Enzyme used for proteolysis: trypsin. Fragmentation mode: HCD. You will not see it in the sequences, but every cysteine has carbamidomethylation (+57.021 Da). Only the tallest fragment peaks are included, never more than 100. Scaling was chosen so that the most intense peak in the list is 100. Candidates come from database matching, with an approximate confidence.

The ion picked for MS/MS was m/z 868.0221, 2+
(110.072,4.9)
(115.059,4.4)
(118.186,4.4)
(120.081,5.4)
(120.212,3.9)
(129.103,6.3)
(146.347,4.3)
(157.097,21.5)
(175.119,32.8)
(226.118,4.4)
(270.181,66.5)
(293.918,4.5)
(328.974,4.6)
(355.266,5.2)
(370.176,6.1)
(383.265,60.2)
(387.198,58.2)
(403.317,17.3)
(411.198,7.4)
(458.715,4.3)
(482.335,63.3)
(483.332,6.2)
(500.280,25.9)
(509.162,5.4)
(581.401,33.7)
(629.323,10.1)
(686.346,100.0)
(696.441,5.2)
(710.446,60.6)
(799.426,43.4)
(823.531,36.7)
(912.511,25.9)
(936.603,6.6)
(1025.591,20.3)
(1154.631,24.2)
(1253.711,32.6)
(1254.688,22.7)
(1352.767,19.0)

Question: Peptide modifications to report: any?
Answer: Yes, the peptide is modified: carbamylation on the N-terminus.

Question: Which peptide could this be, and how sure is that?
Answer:
  (carb)-LLIVVELLLGEIPDR: almost certain

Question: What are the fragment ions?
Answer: 129.103 a1 | 157.097 b1 | 175.119 y1 | 270.181 b2 | 355.266 a3 | 370.176 y3-NH3 | 383.265 b3 | 387.198 y3 | 482.335 b4 | 500.280 y4 | 581.401 b5 | 629.323 y5 | 686.346 y6 | 710.446 b6 | 799.426 y7 | 823.531 b7 | 912.511 y8 | 936.603 b8 | 1025.591 y9 | 1154.631 y10 | 1253.711 y11 | 1352.767 y12

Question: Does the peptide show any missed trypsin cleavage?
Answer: The peptide contains none.

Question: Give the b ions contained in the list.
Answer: b1, b2, b3, b4, b5, b6, b7 and b8.